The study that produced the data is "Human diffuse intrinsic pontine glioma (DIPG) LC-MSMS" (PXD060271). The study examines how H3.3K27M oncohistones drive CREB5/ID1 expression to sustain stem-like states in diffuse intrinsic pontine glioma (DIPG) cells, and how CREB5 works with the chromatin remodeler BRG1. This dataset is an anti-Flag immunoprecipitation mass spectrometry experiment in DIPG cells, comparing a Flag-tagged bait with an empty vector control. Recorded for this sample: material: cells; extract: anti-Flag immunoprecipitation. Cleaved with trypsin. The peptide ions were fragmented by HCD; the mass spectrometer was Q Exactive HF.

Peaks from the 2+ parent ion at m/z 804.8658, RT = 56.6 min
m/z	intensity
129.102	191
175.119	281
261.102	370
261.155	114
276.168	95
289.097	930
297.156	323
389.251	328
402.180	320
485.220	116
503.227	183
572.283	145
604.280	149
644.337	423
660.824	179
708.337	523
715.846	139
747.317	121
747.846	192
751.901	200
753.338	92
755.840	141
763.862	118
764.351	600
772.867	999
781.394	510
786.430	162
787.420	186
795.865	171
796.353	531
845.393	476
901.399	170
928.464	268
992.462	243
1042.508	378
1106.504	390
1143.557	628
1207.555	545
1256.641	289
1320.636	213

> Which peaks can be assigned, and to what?
y1 (175.119) | y2 (276.168) | y3 (389.251) | y6 (708.337) | y7 (845.393) | y8 (992.462) | y9 (1106.504) | y10 (1207.555) | y10++ (604.280) | y11 (1320.636) | y11++ (660.824) | y12++ (747.846) | b2 (289.097) | b3 (402.180) | b4 (503.227) | b7 (901.399) | y6-CH4SO (644.337) | y7-CH4SO (781.394) | y8-CH4SO (928.464) | y9-CH4SO (1042.508) | y10-CH4SO (1143.557) | y10-CH4SO++ (572.283) | y11-CH4SO (1256.641) | y12-CH4SO++ (715.846) | b4-H2O (485.220) | b6-NH3 (747.317) | a2 (261.102) | parent-CH4SO++ (772.867) | parent-H2O++ (795.865) | parent-NH3++ (796.353)

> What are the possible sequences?
- NC[Propionamide]LTNFHGM[Oxidation]DLTR | 0.90

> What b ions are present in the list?
b2, b3, b4 and b7.